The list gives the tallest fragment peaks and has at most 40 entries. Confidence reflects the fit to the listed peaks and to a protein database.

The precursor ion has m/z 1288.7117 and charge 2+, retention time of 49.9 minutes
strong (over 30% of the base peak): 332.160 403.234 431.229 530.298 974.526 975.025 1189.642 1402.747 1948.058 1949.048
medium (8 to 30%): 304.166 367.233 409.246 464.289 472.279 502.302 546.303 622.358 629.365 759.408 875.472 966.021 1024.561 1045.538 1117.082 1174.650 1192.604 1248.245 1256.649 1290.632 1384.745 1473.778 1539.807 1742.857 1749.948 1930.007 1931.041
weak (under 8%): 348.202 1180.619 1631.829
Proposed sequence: VVPAYVPTPIHPIFGGATHSAFGLK (0.99)
Mass error: +5.3 ppm; Taxon: Homo sapiens; Precursor neutral mass: 2575.409 Da; Order taken from the database: P3-A4, P7-T8, P9-I10, P12-I13, G15-T18, S20-A21, F22-K25
What each peak is: 332.16 int. PAY; 348.20 int. PIH; 367.23 b4+; 409.25 int. PTPI; 431.23 int. VPAY; 464.29 y4+; 502.30 a5+; 530.30 b5+; 546.30 int. PTPIH; 622.36 y6+; 629.37 b6+; 759.41 y7+; 875.47 y17++; 966.02 y19-NH3++; 974.53 y19++; 975.03 y19++ 13C; 1045.54 y11+; 1174.65 b11+; 1180.62 y23-H2O++; 1189.64 y23++; 1192.60 y12+; 1384.75 y14-H2O+; 1402.75 y14+; 1539.81 y15+; 1749.95 y17+; 1930.01 y19-H2O+; 1931.04 y19-NH3+; 1948.06 y19+; 1949.05 y19+ 13C

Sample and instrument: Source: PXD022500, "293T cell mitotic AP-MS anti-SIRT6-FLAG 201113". The sample was prepared from Homo sapiens. Conditions of this sample: strain: HEK293T; material: cells; treatment: paclitaxel (mitotic arrest); time: mitosis; medium: DMEM with 10% fetal bovine serum; extract: anti-FLAG immunoprecipitation, in-gel digest. Cleaved with trypsin. Mass spectrometer: Q Exactive HF. Fragmentation method: HCD.